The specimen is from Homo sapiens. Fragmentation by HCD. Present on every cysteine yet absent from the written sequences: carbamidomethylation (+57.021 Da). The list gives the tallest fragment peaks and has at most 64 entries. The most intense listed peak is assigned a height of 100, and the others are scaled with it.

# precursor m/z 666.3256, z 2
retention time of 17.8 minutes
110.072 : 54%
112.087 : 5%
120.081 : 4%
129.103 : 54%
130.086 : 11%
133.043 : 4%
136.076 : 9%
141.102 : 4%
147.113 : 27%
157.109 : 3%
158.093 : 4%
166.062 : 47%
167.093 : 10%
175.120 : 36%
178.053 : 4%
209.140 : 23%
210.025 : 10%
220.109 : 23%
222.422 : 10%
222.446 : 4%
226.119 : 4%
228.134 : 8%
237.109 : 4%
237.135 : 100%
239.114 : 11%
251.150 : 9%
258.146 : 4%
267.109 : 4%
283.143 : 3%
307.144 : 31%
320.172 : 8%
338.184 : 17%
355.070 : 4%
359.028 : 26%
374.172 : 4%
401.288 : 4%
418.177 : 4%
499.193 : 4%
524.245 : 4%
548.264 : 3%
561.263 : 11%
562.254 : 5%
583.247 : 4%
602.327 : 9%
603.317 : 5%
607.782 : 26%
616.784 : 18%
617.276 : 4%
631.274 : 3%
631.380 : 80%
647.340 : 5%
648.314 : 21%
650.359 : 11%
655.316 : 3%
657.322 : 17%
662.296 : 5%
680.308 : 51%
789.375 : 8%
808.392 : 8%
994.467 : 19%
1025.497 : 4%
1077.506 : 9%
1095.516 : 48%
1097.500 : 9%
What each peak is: y1 +K = 147.113 | y2 +C = 307.144 | y4 +FE = 583.247 | y5 +P = 680.308 | y6 +K = 808.392 | y8 +GE = 994.467 | y9 +T = 1095.516 | y9++ = 548.264 | y10++ +H = 616.784 | b2 +VH = 237.135 | b3 +T = 338.184 | b5 +GE = 524.245 | b9 = 1025.497 | y1-H2O = 129.103 | y1-NH3 = 130.086 | y3-H2O = 418.177 | y5-H2O = 662.296 | y9-H2O = 1077.506 | y10-H2O++ = 607.782 | b3-H2O = 320.172 | a2 = 209.140 | precursor-H2O++ = 657.322 | internal HT = 239.114 | internal EK = 258.146 | internal PFE = 374.172 | H immonium = 110.072 | F immonium = 120.081 | C(cam) immonium = 133.043
Shortlist:
- VHTGEKPFECK, very high, 99%
Modified residues: only the fixed ones
Formula: C58H90N16O18S
Theoretical neutral mass: 1330.6340 Da
Mass error: +2.0 ppm
Explained intensity: 58%
Precursor neutral mass: 1330.637 Da
Stretches of unproven order: G4-E5, F8-E9